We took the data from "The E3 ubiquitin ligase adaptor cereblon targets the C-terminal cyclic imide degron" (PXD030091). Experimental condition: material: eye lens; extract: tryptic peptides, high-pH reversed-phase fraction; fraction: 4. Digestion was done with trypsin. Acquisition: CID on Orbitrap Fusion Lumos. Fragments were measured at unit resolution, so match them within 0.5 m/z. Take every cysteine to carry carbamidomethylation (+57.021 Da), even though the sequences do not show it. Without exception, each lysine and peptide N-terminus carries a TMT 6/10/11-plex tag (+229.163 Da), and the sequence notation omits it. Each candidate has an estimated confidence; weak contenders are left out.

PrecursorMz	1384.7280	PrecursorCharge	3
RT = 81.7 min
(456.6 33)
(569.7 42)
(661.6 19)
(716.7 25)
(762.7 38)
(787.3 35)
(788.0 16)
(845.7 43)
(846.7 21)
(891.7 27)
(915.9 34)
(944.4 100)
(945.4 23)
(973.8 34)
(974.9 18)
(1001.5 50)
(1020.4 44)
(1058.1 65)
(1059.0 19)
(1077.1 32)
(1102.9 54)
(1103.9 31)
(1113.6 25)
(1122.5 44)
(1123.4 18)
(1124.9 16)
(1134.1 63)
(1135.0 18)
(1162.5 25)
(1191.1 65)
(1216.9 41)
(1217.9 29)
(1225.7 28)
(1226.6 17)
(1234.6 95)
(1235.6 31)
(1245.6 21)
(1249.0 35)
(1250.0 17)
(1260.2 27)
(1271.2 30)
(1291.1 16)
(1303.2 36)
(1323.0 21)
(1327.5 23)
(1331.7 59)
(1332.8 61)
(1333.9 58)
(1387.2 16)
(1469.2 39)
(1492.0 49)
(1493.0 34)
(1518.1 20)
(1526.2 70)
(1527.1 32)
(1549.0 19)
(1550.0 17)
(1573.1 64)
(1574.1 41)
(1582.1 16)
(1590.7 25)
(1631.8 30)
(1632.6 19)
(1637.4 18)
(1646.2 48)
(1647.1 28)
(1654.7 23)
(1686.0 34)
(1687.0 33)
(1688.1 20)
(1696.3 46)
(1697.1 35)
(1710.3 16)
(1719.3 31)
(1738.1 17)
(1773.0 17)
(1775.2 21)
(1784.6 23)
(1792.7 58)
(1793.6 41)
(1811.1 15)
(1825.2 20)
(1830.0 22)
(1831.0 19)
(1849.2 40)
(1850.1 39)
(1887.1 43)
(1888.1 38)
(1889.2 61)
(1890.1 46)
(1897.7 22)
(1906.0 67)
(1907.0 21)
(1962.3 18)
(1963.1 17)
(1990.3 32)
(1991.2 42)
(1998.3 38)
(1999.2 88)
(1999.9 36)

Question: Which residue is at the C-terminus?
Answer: K, lysine.

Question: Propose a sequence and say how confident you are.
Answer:
1. IIIFEQENFQGHSHELNGPCPNLKETGVEK 0.99

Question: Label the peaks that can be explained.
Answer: 1234.6 is y18 2+ | 1526.2 is y23 2+ | 1058.1 is y15 2+ | 1191.1 is y17 2+ | 1573.1 is y10 | 1889.2 is b29 2+ | 1331.7 is y20 2+ | 1792.7 is y27 2+ | 1102.9 is b7 | 1492.0 is b10 | 1696.3 is b25 2+ | 1020.4 is b15 2+ | 1122.5 is y16 2+ | 845.7 is b5 | 1887.1 is y13 | 569.7 is b3 | 1574.1 is y10 M+1 | 1216.9 is b8 | 1849.2 is y28 2+ | 1469.2 is y22 2+ | 762.7 is y5 | 1888.1 is y13 M+1 | 1303.2 is y19 2+ | 787.3 is y10 2+ | 1249.0 is y7 | 1493.0 is b10 M+1 | 973.8 is b6 | 1686.0 is b12 | 456.6 is b2 | 1687.0 is b12 M+1 | 1719.3 is y26 2+ | 1103.9 is b7 M+1 | 1631.8 is b24 2+ | 1217.9 is b8 M+1 | 891.7 is y6 | 1162.5 is b18 2+ | 716.7 is b4 | 1590.7 is y24 2+ | 1654.7 is y25 2+ | 1830.0 is y12 | 846.7 is b5 M+1 | 1775.2 is b27 2+ | 1549.0 is b11 | 661.6 is y4 | 1831.0 is y12 M+1 | 974.9 is b6 M+1 | 1250.0 is y7 M+1 | 1773.0 is b13 | 1550.0 is b11 M+1 | 1291.1 is b20 2+ | 1124.9 is b17-H2O 2+

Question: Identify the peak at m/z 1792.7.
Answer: For m/z 1792.7, the assignment is y27 2+: the last 27 residues (FEQENFQGHSHELNGPCPNLKETGVEK), charge 2+.

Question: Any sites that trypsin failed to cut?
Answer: Missed after K24; count 1.